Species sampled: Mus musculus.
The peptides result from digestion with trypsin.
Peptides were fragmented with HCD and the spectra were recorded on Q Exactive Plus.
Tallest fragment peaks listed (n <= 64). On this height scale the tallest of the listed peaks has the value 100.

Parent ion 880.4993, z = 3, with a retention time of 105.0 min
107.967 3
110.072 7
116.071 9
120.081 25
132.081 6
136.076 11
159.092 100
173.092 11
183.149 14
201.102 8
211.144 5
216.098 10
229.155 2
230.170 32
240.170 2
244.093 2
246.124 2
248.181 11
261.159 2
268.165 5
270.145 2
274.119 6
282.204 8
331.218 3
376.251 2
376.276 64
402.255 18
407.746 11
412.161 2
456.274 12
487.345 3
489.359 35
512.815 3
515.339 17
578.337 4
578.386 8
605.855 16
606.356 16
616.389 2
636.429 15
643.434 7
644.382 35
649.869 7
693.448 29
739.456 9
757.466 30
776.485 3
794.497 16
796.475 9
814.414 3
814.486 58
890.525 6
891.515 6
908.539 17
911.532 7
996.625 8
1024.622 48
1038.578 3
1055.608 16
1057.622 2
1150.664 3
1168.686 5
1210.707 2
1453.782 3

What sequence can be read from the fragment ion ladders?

Precursor m/z 880.4993 at 3+ works out to 2638.476 Da neutral mass.

The y-ion series, read from the C-terminus, with a start of 19.018 (water plus a proton):
y1 376.276: +357.258 = K(+229.16)
y2 489.359: +113.083 = L/I
y3 636.429: +147.070 = F
y4 693.448: +57.019 = G
y5 794.497: +101.049 = T
y6 908.539: +114.042 = N
y7 1055.608: +147.069 = F
y8 1168.686: +113.078 = L/I
Delta mass, final y ion to intact peptide (MH+): 1470.80 = a stretch of undetermined residues

b ladder as read from the N-terminus, with a proton (1.007) as the base:
b1 331.218: +330.211 = T with the terminal +229.16
b2 402.255: +71.037 = A
b3 515.339: +113.084 = L/I
b4 644.382: +129.043 = E
b5 757.466: +113.084 = L/I
b6 814.486: +57.020 = G
b7 911.532: +97.046 = P
b8 1024.622: +113.090 = L/I
b9 1210.707: +186.085 = W

Across the two ladders, b 1210.707 to the complement of y 1168.686: 261.10 = a gap, perhaps C(+57.02) + T, or F + N, or M(+15.99) + N

Sequence with mass gaps: (tmt)-TALELGPLW[gap 261.10]LFNTGFLK(tmt). L is written for L/I.

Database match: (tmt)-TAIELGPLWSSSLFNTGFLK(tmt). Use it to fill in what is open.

SSS accounts for the 261.10 gap (calc. 261.096).
Peptide mass: 2638.478 Da (calculated).

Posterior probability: 0.99
Peak annotations:
W immonium	159.092
y(1)	376.276
b(6)	814.486
b(8)	1024.622
y(2)	489.359
b(4)	644.382
tag ion	230.170
b(5)	757.466
y(4)	693.448
F immonium	120.081
b(2)	402.255
b(3)	515.339
y(6)	908.539
y(5)	794.497
y(7)	1055.608
y(3)	636.429
PL-CO internal	183.149
NT internal	216.098
b(6)-H2O	796.475
b(5)-H2O	739.456
a(8)	996.625
b(7)	911.532
y(6)-H2O	890.525
WS internal	274.119
y(6)-NH3	891.515
y(8)	1168.686
LGP internal	268.165
PL internal	211.144
b(1)	331.218
b(12)-H2O	1453.782
a(3)	487.345
y(7)-NH3	1038.578
y(5)-H2O	776.485
LF internal	261.159
b(9)	1210.707
WS-CO internal	246.124
a(4)	616.389